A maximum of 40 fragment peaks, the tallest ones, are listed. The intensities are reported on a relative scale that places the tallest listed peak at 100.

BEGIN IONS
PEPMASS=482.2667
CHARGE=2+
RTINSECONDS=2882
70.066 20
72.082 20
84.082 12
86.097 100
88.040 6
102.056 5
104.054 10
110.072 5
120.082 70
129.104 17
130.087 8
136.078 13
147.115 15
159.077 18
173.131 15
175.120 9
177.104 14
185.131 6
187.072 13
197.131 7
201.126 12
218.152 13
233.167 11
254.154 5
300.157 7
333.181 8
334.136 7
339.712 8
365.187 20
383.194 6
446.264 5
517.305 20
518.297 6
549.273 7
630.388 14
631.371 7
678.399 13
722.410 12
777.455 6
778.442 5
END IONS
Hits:
  DAFLAIDAK [99%]
PTMs: none | Molecular formula: C44H70N10O14 | Monoisotopic mass: 962.5073 Da | Mass error: +12.0 ppm | Backbone bonds with an ion: 7 of 8 | Protein match: Protein phosphatase 1G (PPM1G, O15355) | Protein's organism: Homo sapiens | Termini: one end was not made by the enzyme | Order taken from the database: D1-A2
What each peak is:
  147.115 y1
  218.152 y2
  333.181 y3
  446.264 y4
  517.305 y5
  630.388 y6
  777.455 y7
  187.072 b2
  129.104 y1-H2O
  130.087 y1-NH3
  201.126 y2-NH3
  88.040 a1
  159.077 a2
  185.131 int LA
  300.157 int AID
  84.082 Imm-K-NH3
  86.097 Imm-L/I
  120.082 Imm-F

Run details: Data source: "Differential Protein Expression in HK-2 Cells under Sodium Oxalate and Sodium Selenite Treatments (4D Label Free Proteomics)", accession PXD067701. Species sampled: Homo sapiens. Conditions of this sample: strain: HK-2; material: cells. The peptides come from proteins digested with trypsin. MS instrument: Q Exactive | fragmentation: HCD.